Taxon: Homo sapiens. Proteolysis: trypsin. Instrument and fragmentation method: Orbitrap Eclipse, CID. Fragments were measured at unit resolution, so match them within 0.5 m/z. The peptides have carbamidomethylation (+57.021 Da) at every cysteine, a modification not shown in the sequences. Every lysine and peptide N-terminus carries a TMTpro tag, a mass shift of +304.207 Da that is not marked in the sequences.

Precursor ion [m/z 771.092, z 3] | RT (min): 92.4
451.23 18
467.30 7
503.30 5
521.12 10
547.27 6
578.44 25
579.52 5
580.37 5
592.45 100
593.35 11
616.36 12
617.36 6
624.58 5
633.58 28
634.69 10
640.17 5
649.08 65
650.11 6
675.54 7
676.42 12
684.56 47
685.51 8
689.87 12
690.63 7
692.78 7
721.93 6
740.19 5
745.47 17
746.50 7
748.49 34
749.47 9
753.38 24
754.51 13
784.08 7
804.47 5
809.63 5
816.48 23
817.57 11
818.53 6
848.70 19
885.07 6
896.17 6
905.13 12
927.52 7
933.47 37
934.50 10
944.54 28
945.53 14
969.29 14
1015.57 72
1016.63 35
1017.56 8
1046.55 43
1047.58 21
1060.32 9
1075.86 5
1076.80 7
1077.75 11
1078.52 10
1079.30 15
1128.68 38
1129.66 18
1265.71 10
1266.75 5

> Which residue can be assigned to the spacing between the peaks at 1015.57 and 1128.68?
Gap 113.11: leucine or isoleucine (L/I), residue mass 113.08.

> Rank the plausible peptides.
EIEQELHLAQAEIQSLR 99%

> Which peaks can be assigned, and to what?
592.45 is b_7 2+; 1015.57 is y_9; 649.08 is b_8 2+; 684.56 is b_9 2+; 1046.55 is b_6; 1128.68 is y_10; 933.47 is b_5; 1016.63 is y_9 iso1; 748.49 is b_10 2+; 633.58 is y_11 2+; 944.54 is y_8; 816.48 is y_7; 1047.58 is b_6 iso1; 848.70 is b_12 2+; 1129.66 is y_10 iso1; 745.47 is y_6; 969.29 is b_14 2+; 945.53 is y_8 iso1; 905.13 is b_13 2+; 676.42 is b_3; 689.87 is y_12 2+; 616.36 is y_5; 817.57 is y_7 iso1; 934.50 is b_5 iso1; 1265.71 is y_11; 1060.32 is b_16-H2O 2+; 784.08 is b_11 2+; 746.50 is y_6 iso1; 927.52 is y_8-NH3; 675.54 is b_9-H2O 2+; 896.17 is b_13-H2O 2+; 547.27 is b_2; 617.36 is y_5 iso1; 1266.75 is y_11 iso1; 804.47 is b_4; 503.30 is y_4